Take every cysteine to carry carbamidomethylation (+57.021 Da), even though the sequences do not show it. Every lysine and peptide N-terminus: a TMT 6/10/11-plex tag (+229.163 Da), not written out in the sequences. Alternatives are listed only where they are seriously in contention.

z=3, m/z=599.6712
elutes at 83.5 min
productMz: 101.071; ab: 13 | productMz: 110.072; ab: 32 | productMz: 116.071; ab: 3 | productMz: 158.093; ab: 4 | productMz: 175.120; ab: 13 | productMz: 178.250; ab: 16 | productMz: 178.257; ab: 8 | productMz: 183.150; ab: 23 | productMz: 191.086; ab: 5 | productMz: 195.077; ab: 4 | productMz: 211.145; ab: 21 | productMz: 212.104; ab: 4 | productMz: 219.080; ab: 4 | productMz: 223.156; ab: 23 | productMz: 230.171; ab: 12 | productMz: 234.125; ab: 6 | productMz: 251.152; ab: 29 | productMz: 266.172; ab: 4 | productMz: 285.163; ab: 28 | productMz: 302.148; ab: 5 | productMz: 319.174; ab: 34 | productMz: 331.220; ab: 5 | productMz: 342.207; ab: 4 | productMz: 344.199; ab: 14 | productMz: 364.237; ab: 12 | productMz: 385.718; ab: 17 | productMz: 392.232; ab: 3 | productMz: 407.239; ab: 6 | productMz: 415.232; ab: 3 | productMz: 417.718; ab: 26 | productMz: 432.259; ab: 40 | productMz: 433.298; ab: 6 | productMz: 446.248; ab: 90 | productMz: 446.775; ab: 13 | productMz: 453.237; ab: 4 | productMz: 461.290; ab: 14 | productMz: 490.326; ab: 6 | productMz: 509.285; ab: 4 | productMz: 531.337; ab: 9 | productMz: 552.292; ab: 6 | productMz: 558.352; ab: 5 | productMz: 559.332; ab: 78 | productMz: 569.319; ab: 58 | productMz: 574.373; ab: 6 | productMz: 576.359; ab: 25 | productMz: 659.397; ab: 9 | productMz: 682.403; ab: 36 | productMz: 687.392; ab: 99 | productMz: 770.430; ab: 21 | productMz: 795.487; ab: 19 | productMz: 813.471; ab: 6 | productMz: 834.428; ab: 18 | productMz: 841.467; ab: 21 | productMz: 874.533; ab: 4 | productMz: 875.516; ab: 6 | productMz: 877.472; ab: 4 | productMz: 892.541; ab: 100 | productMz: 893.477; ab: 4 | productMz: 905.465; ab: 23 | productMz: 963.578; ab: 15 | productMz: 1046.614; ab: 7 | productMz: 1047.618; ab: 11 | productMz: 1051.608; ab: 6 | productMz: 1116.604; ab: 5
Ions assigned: 175.12 -> y1 +R, 319.17 -> y3 +SG, 432.26 -> y4 +I, 569.32 -> y5 +H, 285.16 -> y5 2+, 682.40 -> y6 +L, 795.49 -> y7 +L, 892.54 -> y8 +P, 446.78 -> y8 2+, 963.58 -> y9 +A, 331.22 -> b1 +T, 446.25 -> b2 +D, 559.33 -> b3 +I, 687.39 -> b4 +Q, 834.43 -> b5 +M[Oxidation], 905.47 -> b6 +A, 158.09 -> y1-NH3, 302.15 -> y3-NH3, 415.23 -> y4-NH3, 552.29 -> y5-NH3, 874.53 -> y8-H2O, 875.52 -> y8-NH3, 1046.61 -> y10-CH4SO, 770.43 -> b5-CH4SO, 841.47 -> b6-CH4SO, 1051.61 -> b8-CH4SO, 531.34 -> a3, 659.40 -> a4, 877.47 -> a6, 183.15 -> PL-CO internal, 191.09 -> M[Oxidation]A-CO internal, 211.15 -> PL internal, 219.08 -> M[Oxidation]A internal, 223.16 -> LH-CO internal, 251.15 -> LH internal, 364.24 -> LLH internal, 461.29 -> PLLH internal, 574.37 -> PLLHI internal, 101.07 -> imm. Q, 110.07 -> imm. H, 230.17 -> tag ion
First choice: TDIQM[Oxidation]APLLHISGR
Reliability: confident
Other possibilities: nothing close
Mods: oxidation on M5; Mass error: +5.6 ppm; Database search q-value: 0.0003; Protein match: Uncharacterized protein (Dhaf_2896, B8FYJ6); Protein positions: 118-131; Species: Desulfitobacterium hafniense; Measured neutral mass: 1795.992 Da; Order not fixed by the main ion series: S12-G13

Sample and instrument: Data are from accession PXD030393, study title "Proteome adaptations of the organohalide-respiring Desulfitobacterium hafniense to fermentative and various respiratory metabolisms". The sample analysed here came from Desulfitobacterium hafniense DCB-2. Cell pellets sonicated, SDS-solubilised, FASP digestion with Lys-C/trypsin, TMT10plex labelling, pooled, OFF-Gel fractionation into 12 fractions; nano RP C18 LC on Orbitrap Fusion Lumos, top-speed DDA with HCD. The sample: strain: DCB-2; material: cells; extract: OFF-Gel peptide fraction; fraction: 10. The enzyme used for digestion was trypsin. The fragmentation method was HCD, and the measurements were made on Orbitrap Fusion Lumos.